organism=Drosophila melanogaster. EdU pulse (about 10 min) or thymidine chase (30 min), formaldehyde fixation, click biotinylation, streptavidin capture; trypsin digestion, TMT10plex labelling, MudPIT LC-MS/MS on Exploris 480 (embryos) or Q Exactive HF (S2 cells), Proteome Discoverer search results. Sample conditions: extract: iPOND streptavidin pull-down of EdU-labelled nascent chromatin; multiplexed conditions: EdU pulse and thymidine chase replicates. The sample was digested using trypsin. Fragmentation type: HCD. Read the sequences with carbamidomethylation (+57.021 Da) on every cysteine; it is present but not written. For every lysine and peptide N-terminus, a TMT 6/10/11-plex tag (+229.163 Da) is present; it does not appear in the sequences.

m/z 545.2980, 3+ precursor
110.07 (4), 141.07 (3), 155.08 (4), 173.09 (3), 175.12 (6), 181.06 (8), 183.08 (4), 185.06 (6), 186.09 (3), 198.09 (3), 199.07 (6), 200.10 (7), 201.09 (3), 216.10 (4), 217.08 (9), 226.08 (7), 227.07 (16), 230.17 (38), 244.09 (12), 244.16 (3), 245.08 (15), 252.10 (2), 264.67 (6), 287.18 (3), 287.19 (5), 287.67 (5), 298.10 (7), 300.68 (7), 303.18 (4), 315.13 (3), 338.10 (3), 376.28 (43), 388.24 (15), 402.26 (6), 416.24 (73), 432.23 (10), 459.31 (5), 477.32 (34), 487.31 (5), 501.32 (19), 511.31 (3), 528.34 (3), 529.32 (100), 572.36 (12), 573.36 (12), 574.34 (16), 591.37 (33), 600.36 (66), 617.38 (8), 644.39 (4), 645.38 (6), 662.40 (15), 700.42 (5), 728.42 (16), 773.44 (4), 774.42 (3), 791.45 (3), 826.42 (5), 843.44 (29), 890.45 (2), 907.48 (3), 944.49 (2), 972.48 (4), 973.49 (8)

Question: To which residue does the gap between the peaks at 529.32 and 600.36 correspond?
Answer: The difference is 71.04, which corresponds to alanine (A), residue mass 71.04.

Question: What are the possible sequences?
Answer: GELAQDEANTK, 99%

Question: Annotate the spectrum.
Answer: [(529.32, "b3"), (416.24, "b2"), (600.36, "b4"), (376.28, "y1"), (230.17, "whole tag"), (477.32, "y2"), (591.37, "y3"), (843.44, "b6"), (501.32, "a3"), (574.34, "y3-17"), (728.42, "b5"), (227.07, "int(DE-18)"), (245.08, "int(DE)"), (388.24, "a2"), (662.40, "y4"), (573.36, "y3-18"), (244.09, "int(QD)"), (572.36, "a4"), (217.08, "int(DE-28)"), (200.10, "int(AQ)"), (645.38, "y4-17"), (826.42, "b6-17"), (287.67, "y3-17(2+)"), (287.19, "b1"), (459.31, "y2-18"), (700.42, "a5"), (183.08, "int(EA-18)"), (972.48, "b7"), (216.10, "int(NT)"), (644.39, "y4-18"), (773.44, "y5-18"), (511.31, "b3-18"), (315.13, "int(AQD)"), (186.09, "int(AN)"), (201.09, "int(EA)"), (173.09, "int(EA-28)"), (791.45, "y5"), (774.42, "y5-17"), (198.09, "int(NT-18)"), (287.18, "y3-18(2+)"), (944.49, "a7")]

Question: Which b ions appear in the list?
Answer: b1, b2, b3, b4, b5, b6 and b7.

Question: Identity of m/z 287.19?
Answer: The peak at m/z 287.19 comes from b1, that is, the first residue (G), charge 1+.

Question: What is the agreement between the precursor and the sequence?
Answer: m/z calculated: 545.2981. Resulting error: -0.2 ppm.

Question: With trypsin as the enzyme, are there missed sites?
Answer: Zero.